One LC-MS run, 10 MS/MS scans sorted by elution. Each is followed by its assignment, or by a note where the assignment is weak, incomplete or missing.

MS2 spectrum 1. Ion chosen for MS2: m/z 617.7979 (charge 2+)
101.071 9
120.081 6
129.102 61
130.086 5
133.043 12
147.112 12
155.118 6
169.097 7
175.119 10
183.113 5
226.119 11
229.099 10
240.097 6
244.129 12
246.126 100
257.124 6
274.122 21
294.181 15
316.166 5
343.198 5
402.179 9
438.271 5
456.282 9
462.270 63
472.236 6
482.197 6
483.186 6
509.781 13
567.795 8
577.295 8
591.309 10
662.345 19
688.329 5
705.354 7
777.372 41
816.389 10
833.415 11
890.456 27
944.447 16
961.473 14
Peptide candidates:
- C[+57.0215]IQQQDPAFK: 99%
Calculated monoisotopic mass: 1233.5812 Da | Backbone bonds with an ion: 7 of 9
Annotated peaks: immonium Q = 101.071; immonium F = 120.081; y1-H2O = 129.102; y1-NH3 = 130.086; a1 = 133.043; y1 = 147.112; internal PA = 169.097; a2 = 246.126; internal QQ = 257.124; b2 = 274.122; y2 = 294.181; internal PAF = 316.166; b3 = 402.179; y4 = 462.270; y8-H2O(2+) = 472.236; y5 = 577.295; y6-NH3 = 688.329; y6 = 705.354; y7-NH3 = 816.389; y7 = 833.415; y8-NH3 = 944.447; y8 = 961.473

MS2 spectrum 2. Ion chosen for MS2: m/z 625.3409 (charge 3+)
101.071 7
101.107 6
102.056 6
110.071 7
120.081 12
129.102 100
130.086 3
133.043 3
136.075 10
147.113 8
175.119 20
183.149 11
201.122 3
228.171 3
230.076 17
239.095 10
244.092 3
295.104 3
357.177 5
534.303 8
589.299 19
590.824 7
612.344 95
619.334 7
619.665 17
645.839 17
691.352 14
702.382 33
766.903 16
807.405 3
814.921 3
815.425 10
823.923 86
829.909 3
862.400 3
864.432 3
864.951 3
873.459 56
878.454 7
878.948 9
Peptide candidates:
- KVNELITNSQSEISRR: 90%
Calculated monoisotopic mass: 1873.0017 Da | Backbone bonds with an ion: 7 of 15
Annotated peaks: immonium Q = 101.071; a1 = 101.107; immonium E = 102.056; y1 = 175.119; internal IS = 201.122; b2 = 228.171; internal NE = 244.092; internal NEL = 357.177; y10(2+) = 589.299; precursor-H2O(3+) = 619.334; precursor-NH3(3+) = 619.665; y11(2+) = 645.839; y12(2+) = 702.382; y13(2+) = 766.903; y14-H2O(2+) = 814.921; y14(2+) = 823.923; y15-NH3(2+) = 864.951; y15(2+) = 873.459

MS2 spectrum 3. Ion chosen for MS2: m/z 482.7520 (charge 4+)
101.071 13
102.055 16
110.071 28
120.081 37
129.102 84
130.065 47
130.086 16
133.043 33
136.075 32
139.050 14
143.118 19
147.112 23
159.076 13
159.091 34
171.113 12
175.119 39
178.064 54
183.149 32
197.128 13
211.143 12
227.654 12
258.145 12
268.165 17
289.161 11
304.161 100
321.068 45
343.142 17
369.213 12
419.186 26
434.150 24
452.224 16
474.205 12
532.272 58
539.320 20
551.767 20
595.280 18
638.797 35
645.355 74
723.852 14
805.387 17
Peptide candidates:
- TGIPIGLSSSYSHSHKEK: 90%
Calculated monoisotopic mass: 1926.9799 Da | Backbone bonds with an ion: 8 of 17
Annotated peaks: immonium E = 102.055; immonium H = 110.071; y1-H2O = 129.102; y1-NH3 = 130.086; immonium Y = 136.075; y1 = 147.112; b2 = 159.076; y2-H2O = 258.145; internal GIP = 268.165; b4 = 369.213; b6 = 539.320; y9(2+) = 551.767; y10(2+) = 595.280; y11(2+) = 638.797; y13(2+) = 723.852

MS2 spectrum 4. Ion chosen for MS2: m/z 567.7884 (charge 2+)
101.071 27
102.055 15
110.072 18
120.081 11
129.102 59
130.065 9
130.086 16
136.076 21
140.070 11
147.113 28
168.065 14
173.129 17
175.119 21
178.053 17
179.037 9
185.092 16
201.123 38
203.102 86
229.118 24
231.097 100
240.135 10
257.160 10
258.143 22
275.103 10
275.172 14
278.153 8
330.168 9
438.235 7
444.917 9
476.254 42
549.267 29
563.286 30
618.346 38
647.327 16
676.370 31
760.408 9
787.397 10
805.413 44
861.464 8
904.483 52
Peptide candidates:
- TEVELSPTMK: 99%
Calculated monoisotopic mass: 1133.5638 Da | Backbone bonds with an ion: 7 of 9
Annotated peaks: immonium E = 102.055; y1-H2O = 129.102; y1-NH3 = 130.086; y1 = 147.113; internal LS-CO = 173.129; internal SP = 185.092; internal LS = 201.123; a2 = 203.102; internal EV = 229.118; b2 = 231.097; y2 = 278.153; b3 = 330.168; y4 = 476.254; y5 = 563.286; y6 = 676.370; y7-H2O = 787.397; y7 = 805.413; y8 = 904.483

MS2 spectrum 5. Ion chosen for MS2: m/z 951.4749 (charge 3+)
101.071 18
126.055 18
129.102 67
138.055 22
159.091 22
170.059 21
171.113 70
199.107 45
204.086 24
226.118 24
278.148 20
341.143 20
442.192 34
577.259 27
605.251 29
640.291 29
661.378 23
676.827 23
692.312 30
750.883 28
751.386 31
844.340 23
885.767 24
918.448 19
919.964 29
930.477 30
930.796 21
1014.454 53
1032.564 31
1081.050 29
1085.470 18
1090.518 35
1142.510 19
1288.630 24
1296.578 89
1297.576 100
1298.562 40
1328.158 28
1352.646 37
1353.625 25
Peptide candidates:
- TPPQMHPVTTPAKNPLQTC[+57.0215]LSATM[+15.9949]SK: 90%
Calculated monoisotopic mass: 2851.4031 Da | Backbone bonds with an ion: 8 of 25
Annotated peaks: immonium Q = 101.071; y1-H2O = 129.102; a2 = 171.113; b2 = 199.107; b3-H2O = 278.148; y6 = 640.291; y12(2+) = 676.827; b6 = 692.312; b14(2+) = 750.883; b14(2+) 13C = 751.386; b17(2+) = 919.964; y9 = 1014.454; y20(2+) = 1081.050; b10 = 1090.518; y10 = 1142.510; y12 = 1352.646; b25(2+) = 1353.625

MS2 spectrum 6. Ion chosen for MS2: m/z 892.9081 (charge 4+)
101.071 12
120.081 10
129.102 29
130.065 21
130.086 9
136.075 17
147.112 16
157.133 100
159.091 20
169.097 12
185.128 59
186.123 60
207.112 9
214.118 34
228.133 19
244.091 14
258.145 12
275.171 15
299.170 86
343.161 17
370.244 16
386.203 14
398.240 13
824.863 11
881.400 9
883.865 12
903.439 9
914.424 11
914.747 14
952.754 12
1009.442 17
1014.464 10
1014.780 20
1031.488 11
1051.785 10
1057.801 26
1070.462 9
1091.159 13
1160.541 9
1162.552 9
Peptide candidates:
- ALNVEWDTDQQKTN[+0.9840]YINENMEQNEQKEQK: 35%
- ALNVEWDTDQ[+0.9840]QKTNYINENMEQNEQKEQK: 25%
- ALNVEWDTDQQ[+0.9840]KTNYINENMEQNEQKEQK: 25%
Positional isomers that this scan does not fully resolve.
Annotated peaks (best match): immonium Q = 101.071; y1-H2O = 129.102; y1-NH3 = 130.086; immonium Y = 136.075; y1 = 147.112; a2 = 157.133; immonium W = 159.091; b2 = 185.128; internal NV-CO = 186.123; internal NV = 214.118; internal LN = 228.133; internal DQ = 244.091; y2-NH3 = 258.145; y2 = 275.171; b3 = 299.170; internal NVE = 343.161; a4 = 370.244; y3-H2O = 386.203; b4 = 398.240; y13(2+) = 824.863; y14(2+) = 881.400; y7 = 903.439; y22(3+) = 914.424; y23(3+) = 952.754; b17-NH3(2+) = 1009.442; y24(3+) = 1014.780; y25(3+) = 1057.801; y9 = 1160.541

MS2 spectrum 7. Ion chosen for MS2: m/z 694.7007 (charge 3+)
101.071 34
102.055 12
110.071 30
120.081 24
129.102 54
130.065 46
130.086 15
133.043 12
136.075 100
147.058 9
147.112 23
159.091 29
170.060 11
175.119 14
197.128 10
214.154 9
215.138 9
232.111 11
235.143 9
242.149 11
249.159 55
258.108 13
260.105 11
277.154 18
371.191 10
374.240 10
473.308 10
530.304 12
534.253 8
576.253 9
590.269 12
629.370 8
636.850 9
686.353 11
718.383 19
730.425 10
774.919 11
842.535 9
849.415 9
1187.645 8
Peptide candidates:
- YLQEIYN[+0.9840]SNNQKIVNLK: 35%
- YLQEIYNSNN[+0.9840]QKIVNLK: 35%
- YLQEIYNSN[+0.9840]NQKIVNLK: 25%
Positional isomers that this scan does not fully resolve.
Annotated peaks (best match): immonium Q = 101.071; immonium E = 102.055; y1-H2O = 129.102; y1-NH3 = 130.086; immonium Y = 136.075; y1 = 147.112; a2 = 249.159; b2 = 277.154; internal LQE = 371.191; y3 = 374.240; y4 = 473.308; b4 = 534.253; y11(2+) = 636.850; y12(2+) = 718.383; y13(2+) = 774.919; y7 = 842.535

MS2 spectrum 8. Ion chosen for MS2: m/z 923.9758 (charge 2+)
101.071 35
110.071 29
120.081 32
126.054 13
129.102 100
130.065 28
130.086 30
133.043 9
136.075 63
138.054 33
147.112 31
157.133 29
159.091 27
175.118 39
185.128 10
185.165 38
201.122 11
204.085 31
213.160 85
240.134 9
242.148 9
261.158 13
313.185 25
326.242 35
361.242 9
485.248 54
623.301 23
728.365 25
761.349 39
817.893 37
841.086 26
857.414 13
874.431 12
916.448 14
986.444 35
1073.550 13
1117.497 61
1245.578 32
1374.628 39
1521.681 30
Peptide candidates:
- VLLFEKMEEKDFYR: 99%
Calculated monoisotopic mass: 1845.9335 Da | Backbone bonds with an ion: 11 of 13
Annotated peaks: immonium F = 120.081; immonium Y = 136.075; y1 = 175.118; a2 = 185.165; b2 = 213.160; internal LF = 261.158; b3 = 326.242; y3 = 485.248; y9(2+) = 623.301; y5 = 728.365; y11(2+) = 761.349; y12(2+) = 817.893; y6 = 857.414; y13(2+) = 874.431; y7 = 986.444; y8 = 1117.497; y9 = 1245.578; y10 = 1374.628; y11 = 1521.681

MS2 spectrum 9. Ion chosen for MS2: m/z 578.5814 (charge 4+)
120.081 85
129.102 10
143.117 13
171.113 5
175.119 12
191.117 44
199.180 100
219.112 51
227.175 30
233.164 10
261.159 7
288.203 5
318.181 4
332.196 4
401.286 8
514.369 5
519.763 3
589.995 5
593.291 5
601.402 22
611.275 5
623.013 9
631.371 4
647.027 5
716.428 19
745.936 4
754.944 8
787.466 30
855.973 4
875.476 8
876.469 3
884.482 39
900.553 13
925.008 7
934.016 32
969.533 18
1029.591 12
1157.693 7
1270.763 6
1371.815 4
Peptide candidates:
- IIFAVGSDHTLKEIADSLILR: 99%
Calculated monoisotopic mass: 2310.2947 Da | Backbone bonds with an ion: 17 of 20
Annotated peaks: immonium F = 120.081; internal AV-CO = 143.117; internal AV = 171.113; y1 = 175.119; internal FA-CO = 191.117; a2 = 199.180; internal FA = 219.112; b2 = 227.175; internal IF-CO = 233.164; internal IF = 261.159; y2 = 288.203; internal FAV = 318.181; internal IFA = 332.196; y3 = 401.286; y4 = 514.369; y16(3+) = 589.995; y5 = 601.402; y17(3+) = 623.013; y6 = 716.428; y13-H2O(2+) = 745.936; y13(2+) = 754.944; y7 = 787.466; y16-H2O(2+) = 875.476; y16(2+) = 884.482; y8 = 900.553; y17-H2O(2+) = 925.008; y17(2+) = 934.016; y18(2+) = 969.533; y9 = 1029.591; y10 = 1157.693; y11 = 1270.763; y12 = 1371.815

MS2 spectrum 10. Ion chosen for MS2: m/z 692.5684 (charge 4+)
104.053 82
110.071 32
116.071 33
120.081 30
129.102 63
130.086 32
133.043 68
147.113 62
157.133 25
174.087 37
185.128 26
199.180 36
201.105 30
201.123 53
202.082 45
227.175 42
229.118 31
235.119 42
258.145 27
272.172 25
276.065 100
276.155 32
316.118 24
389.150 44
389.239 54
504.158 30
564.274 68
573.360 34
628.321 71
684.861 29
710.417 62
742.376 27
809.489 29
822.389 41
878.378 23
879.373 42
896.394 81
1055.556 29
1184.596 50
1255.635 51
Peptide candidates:
- NSMPHTLDPMC[+57.0215]DIAEDMVHAILEK: 99%
Calculated monoisotopic mass: 2766.2485 Da | Backbone bonds with an ion: 14 of 23
Annotated peaks: immonium M = 104.053; immonium H = 110.071; y1-H2O = 129.102; y1-NH3 = 130.086; immonium C(cam) = 133.043; y1 = 147.113; internal IA-CO = 157.133; a2 = 174.087; internal IA = 185.128; internal IL-CO = 199.180; internal LD-CO = 201.123; b2 = 202.082; internal IL = 227.175; internal LD = 229.118; internal PH = 235.119; y2-H2O = 258.145; internal C[+57.0215]D = 276.065; y2 = 276.155; internal C[+57.0215]DI = 389.150; y3 = 389.239; internal DPMC[+57.0215] = 504.158; internal PHTLD = 564.274; y5 = 573.360; y11(2+) = 628.321; y12(2+) = 684.861; y6 = 710.417; y13(2+) = 742.376; y7 = 809.489; y14(2+) = 822.389; b8-H2O = 878.378; b8-NH3 = 879.373; b8 = 896.394; y9 = 1055.556; y10 = 1184.596; y11 = 1255.635

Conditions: The sample was sourced from Homo sapiens. The sample: material: ejaculated spermatozoa. Enzyme: trypsin. The technique used to fragment the peptides was HCD.